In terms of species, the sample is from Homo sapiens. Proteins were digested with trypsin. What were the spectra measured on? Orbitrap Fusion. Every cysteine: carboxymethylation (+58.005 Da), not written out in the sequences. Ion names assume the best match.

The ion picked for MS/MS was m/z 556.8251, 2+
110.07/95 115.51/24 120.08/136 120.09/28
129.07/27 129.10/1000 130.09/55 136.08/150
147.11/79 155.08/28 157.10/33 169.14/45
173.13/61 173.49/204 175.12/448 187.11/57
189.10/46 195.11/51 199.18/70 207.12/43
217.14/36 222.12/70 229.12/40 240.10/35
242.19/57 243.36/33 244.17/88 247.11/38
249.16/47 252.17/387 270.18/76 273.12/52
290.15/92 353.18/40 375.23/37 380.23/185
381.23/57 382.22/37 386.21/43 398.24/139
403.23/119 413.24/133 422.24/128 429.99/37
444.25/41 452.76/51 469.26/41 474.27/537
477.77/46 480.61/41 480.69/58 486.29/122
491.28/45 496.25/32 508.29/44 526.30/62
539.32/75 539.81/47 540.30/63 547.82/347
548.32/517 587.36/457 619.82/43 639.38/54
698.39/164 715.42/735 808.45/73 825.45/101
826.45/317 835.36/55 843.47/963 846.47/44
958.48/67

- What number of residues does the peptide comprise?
  Its length is 9 residues.

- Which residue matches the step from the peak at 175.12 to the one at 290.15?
  Peak-to-peak difference 115.03; matches aspartate (D), residue mass 115.03.

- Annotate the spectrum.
  y1+	175.12
y2+	290.15
y3+	403.23
y4+	474.27
y5+	587.36
y6+	715.42
y7+	843.47
y7++	422.24
y8++	486.29
b2+	270.18
b3+	398.24
b4+	526.30
b5+	639.38
y2-NH3+	273.12
y3-NH3+	386.21
y4-NH3++	229.12
y6-NH3+	698.39
y7-H2O+	825.45
y7-NH3+	826.45
y7-H2O++	413.24
y8-NH3++	477.77
b2-H2O+	252.17
b3-H2O+	380.23
b4-H2O+	508.29
a2+	242.19
precursor-H2O++	547.82
precursor-NH3++	548.32

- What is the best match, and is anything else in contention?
  [Formyl]-IKQQIALDR (prob. 0.90)

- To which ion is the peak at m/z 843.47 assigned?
  The peak at m/z 843.47 is the ion y7+, which here means the last 7 residues (QQIALDR), charge 1+.